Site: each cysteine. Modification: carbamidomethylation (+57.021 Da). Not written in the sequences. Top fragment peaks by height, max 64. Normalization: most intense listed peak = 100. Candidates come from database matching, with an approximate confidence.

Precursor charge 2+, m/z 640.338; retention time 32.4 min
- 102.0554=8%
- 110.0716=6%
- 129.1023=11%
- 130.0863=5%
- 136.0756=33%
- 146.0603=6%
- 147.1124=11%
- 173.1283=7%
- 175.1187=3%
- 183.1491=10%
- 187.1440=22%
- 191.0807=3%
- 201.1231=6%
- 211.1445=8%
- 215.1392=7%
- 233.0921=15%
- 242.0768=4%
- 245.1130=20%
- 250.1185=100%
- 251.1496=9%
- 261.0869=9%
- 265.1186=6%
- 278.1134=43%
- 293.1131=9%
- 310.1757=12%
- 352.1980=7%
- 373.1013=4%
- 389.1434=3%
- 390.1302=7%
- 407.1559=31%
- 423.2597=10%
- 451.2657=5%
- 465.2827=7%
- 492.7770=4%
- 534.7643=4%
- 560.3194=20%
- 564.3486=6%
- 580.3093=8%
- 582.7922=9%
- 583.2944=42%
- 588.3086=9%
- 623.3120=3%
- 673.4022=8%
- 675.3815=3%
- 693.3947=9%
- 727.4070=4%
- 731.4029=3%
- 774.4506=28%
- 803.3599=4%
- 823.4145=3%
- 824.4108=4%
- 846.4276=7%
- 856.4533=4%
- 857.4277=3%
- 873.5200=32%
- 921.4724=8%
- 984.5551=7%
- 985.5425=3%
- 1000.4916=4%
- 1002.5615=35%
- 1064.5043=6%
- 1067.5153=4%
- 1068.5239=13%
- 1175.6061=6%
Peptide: NYEVTIHLYK
Conf.: very high
PTMs: none; Intensity explained: 68%; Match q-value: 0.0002; Source protein: CS domain-containing protein (PSYICH_LOCUS5678, A0A9P0CSV0); Protein's organism: Psylliodes chrysocephalus
Annotation:
- 102.0554=8% (immonium E)
- 110.0716=6% (immonium H)
- 129.1023=11% (y1-H2O)
- 130.0863=5% (y1-NH3)
- 136.0756=33% (immonium Y)
- 146.0603=6% (unknown)
- 147.1124=11% (y1)
- 173.1283=7% (int. VT-CO)
- 175.1187=3% (unknown)
- 183.1491=10% (unknown)
- 187.1440=22% (int. TI-CO)
- 191.0807=3% (unknown)
- 201.1231=6% (int. VT)
- 211.1445=8% (unknown)
- 215.1392=7% (int. TI)
- 233.0921=15% (unknown)
- 242.0768=4% (unknown)
- 245.1130=20% (unknown)
- 250.1185=100% (a2)
- 251.1496=9% (int. IH)
- 261.0869=9% (b2-NH3)
- 265.1186=6% (int. YE-CO)
- 278.1134=43% (b2)
- 293.1131=9% (int. YE)
- 310.1757=12% (y2)
- 352.1980=7% (int. TIH)
- 373.1013=4% (unknown)
- 389.1434=3% (b3-H2O)
- 390.1302=7% (b3-NH3)
- 407.1559=31% (b3)
- 423.2597=10% (y3)
- 451.2657=5% (int. VTIH)
- 465.2827=7% (int. TIHL)
- 492.7770=4% (y8-H2O^2)
- 534.7643=4% (unknown)
- 560.3194=20% (y4)
- 564.3486=6% (unknown)
- 580.3093=8% (unknown)
- 582.7922=9% (unknown)
- 583.2944=42% (unknown)
- 588.3086=9% (unknown)
- 623.3120=3% (unknown)
- 673.4022=8% (y5)
- 675.3815=3% (unknown)
- 693.3947=9% (unknown)
- 727.4070=4% (unknown)
- 731.4029=3% (unknown)
- 774.4506=28% (y6)
- 803.3599=4% (unknown)
- 823.4145=3% (unknown)
- 824.4108=4% (unknown)
- 846.4276=7% (unknown)
- 856.4533=4% (unknown)
- 857.4277=3% (unknown)
- 873.5200=32% (y7)
- 921.4724=8% (unknown)
- 984.5551=7% (y8-H2O)
- 985.5425=3% (y8-NH3)
- 1000.4916=4% (unknown)
- 1002.5615=35% (y8)
- 1064.5043=6% (unknown)
- 1067.5153=4% (unknown)
- 1068.5239=13% (unknown)
- 1175.6061=6% (unknown)

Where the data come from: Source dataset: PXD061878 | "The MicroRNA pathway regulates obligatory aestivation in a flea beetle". The sample originates from Psylliodes chrysocephalus. Protease used: trypsin. Mass spectrometer Q Exactive, fragmentation HCD.